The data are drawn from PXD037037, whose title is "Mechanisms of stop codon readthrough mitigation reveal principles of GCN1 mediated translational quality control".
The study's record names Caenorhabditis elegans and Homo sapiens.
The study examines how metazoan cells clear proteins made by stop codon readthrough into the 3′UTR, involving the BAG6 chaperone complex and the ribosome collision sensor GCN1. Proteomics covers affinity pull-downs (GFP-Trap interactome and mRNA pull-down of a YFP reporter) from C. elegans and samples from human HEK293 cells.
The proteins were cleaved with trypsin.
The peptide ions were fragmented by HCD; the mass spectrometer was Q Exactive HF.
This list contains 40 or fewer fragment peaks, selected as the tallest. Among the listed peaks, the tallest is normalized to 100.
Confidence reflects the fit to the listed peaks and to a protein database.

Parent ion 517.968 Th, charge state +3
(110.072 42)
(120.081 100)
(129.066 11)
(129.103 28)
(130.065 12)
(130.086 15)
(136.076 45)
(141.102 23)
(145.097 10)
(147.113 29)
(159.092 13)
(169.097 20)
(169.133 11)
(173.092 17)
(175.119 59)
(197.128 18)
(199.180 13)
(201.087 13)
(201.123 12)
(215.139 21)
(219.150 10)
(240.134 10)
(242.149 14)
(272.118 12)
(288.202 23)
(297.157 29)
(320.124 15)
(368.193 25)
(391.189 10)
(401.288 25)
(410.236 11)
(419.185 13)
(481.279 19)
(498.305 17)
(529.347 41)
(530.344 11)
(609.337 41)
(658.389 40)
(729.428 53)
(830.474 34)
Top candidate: APAQLQITAEQLLR
Certainty: 99%
Competing matches: n/a
Cleavages seen: 12 of 13
Source protein: Pre-mRNA-splicing factor Syf1/CRNKL1-like C-terminal HAT-repeats domain-containing protein (syf-3, A9D4S6)
Protein's organism: Caenorhabditis elegans
Measured neutral mass: 1550.882 Da
Residues the ladder does not order: A1-P2
Ions assigned:
175.119: y1
729.428: y6
529.347: y4
609.337: b6
658.389: y5
830.474: y7
297.157: int(PAQ)
401.288: y3
368.193: b4
288.202: y2
141.102: a2
215.139: int(IT)
169.097: b2
481.279: b5
197.128: int(IT-H2O)
173.092: int(TA)
242.149: int(QL)
201.087: int(AE)
145.097: int(TA-CO)
240.134: b3